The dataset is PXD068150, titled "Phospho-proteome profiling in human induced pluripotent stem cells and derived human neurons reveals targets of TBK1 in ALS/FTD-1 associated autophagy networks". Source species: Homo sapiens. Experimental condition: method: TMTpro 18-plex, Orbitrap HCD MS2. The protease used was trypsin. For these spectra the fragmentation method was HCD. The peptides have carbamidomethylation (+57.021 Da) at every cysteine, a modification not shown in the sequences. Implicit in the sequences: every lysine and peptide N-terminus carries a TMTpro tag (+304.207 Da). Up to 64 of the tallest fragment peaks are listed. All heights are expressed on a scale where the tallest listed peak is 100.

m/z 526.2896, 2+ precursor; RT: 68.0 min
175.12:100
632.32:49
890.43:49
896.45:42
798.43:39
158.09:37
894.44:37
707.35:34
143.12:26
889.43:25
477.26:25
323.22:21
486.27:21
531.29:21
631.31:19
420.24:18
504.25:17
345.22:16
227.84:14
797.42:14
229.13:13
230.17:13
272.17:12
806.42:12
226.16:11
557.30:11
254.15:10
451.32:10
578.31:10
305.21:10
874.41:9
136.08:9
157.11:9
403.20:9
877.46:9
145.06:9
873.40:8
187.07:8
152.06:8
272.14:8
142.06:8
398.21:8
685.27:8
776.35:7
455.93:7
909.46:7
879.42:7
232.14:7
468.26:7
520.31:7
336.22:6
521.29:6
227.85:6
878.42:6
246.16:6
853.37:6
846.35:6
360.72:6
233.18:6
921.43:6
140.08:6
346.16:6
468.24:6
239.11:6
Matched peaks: 175.12 y1 +R | 246.16 y2 +A | 345.22 y3 +V | 531.29 y5 +GE | 521.29 b2 +SE | 578.31 b3 +G | 707.35 b4 +E | 806.42 b5 +V | 877.46 b6 +A | 157.11 y1-H2O | 158.09 y1-NH3 | 229.13 y2-NH3 | 305.21 cleaved tag
Call: SEGEVAR [very high]
Mods: only the fixed ones; Explained intensity: 29%; Bond coverage: 5 of 6; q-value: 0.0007; Protein: Rab GDP dissociation inhibitor alpha (GDI1, P31150); Position in protein: 270-276; Precursor neutral mass: 1050.565 Da; Residues whose order the peaks leave open: S1-E2